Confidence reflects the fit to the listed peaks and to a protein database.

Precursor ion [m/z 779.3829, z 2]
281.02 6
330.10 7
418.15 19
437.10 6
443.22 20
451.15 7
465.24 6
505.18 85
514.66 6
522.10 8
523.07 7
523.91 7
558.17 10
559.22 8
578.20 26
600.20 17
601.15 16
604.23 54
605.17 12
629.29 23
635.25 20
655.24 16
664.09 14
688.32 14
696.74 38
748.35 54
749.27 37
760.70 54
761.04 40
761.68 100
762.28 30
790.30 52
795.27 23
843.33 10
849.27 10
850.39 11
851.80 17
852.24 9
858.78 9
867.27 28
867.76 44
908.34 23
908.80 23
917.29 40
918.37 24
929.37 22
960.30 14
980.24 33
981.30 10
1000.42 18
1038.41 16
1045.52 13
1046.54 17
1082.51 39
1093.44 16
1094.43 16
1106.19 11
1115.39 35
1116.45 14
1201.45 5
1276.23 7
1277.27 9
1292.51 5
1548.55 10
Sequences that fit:
- SELIDAFGFLGGNAF (60%)
What each peak is:
  465.24 y5
  578.20 y6
  929.37 y9
  1000.42 y10
  1115.39 y11
  330.10 b3
  443.22 b4
  558.17 b5
  629.29 b6
  1093.44 b10
  1116.45 y11+i

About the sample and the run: The sample under study is from Saccharomyces cerevisiae. Experimental condition: material: Rad3-protein A immunoprecipitate (TFIIH) from whole-cell extract; medium: CSM minus leucine; extract: IgG pull-down, TEV elution, trypsin digest. The protein sample was treated with trypsin for digestion. The instrument was Orbitrap Eclipse. Low-resolution MS/MS; allow 0.5 m/z on fragment masses.